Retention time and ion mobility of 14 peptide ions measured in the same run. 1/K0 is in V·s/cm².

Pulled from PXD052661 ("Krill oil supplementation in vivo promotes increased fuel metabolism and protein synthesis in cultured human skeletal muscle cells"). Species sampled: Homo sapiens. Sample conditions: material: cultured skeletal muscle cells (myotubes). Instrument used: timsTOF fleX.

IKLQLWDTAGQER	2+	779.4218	27.4	0.949
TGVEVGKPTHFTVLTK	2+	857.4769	20.2	0.989
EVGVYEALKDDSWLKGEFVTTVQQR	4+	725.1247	44.0	0.859
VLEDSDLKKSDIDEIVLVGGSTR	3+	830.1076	32.3	0.907
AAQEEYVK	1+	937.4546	8.0	1.272
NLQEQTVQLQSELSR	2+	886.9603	28.7	0.983
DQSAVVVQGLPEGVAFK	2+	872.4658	38.3	0.987
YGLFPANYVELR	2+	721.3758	41.1	0.917
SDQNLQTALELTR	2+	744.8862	29.2	0.908
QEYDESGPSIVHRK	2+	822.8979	10.3	0.942
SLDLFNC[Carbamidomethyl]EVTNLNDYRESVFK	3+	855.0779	47.3	0.903
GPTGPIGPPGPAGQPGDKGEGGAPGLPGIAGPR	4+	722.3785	30.2	0.928
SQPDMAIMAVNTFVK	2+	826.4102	42.7	0.935
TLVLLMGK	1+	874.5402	31.0	1.242